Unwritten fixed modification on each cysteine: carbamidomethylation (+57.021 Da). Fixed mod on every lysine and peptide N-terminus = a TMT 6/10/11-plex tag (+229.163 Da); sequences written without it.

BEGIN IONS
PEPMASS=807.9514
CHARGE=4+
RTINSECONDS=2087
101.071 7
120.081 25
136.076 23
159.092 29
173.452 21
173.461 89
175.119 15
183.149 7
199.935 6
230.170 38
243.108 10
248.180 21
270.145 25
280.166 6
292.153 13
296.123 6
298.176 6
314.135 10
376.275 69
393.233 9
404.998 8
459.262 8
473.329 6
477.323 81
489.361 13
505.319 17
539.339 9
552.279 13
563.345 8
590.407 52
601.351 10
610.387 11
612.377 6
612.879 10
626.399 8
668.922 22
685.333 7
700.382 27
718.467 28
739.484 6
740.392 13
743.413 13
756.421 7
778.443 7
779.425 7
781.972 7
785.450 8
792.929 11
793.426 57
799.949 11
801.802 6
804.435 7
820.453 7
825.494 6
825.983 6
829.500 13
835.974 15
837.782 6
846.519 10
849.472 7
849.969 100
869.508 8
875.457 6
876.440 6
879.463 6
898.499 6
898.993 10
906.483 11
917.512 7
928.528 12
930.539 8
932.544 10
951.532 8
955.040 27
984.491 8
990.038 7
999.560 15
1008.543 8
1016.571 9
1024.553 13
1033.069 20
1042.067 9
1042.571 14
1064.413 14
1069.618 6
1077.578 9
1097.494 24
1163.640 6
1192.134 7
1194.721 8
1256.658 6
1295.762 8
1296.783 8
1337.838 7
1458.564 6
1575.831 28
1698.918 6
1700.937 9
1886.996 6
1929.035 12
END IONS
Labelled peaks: 101.071 (immonium Q) | 120.081 (immonium F) | 136.076 (immonium Y) | 159.092 (immonium W) | 230.170 (intact tag) | 243.108 (int NQ) | 280.166 (int PIS-H2O) | 298.176 (int PIS) | 376.275 (y1+) | 393.233 (b1+) | 477.323 (y2+) | 590.407 (y3+) | 685.333 (int PISSWN) | 700.382 (b7++) | 718.467 (y4+) | 793.426 (b8++) | 820.453 (int KFEW) | 829.500 (y5-NH3+) | 846.519 (y5+) | 849.969 (b9++) | 898.499 (b10++) | 898.993 (b10++ M+1) | 955.040 (b11++) | 990.038 (b12-NH3++) | 1033.069 (b13-H2O++) | 1042.067 (b13++) | 1042.571 (b13++ M+1) | 1192.134 (b15++) | 1698.918 (b9+)
Peptide: YFPEKFEWLPISSWNQQITK (confidence 99%)
Mods: only the fixed ones; Calculated monoisotopic mass: 3227.7628 Da; Mass error: +4.2 ppm; Intensity explained: 47%; Bond coverage: 12 of 19; From protein: Ubiquitin carboxyl-terminal hydrolase 40 (USP40, Q9NVE5); Neutral mass: 3227.776 Da; Order not shown by the fragments: F2-E7, W14-N15

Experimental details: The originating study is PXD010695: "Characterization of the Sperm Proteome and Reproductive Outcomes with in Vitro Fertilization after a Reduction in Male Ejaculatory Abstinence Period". The biological source of the sample is Homo sapiens. Experimental condition: material: sperm from semen; clinical group: normal. Peptides were generated by digestion with trypsin. Instrument: Orbitrap Fusion, HCD.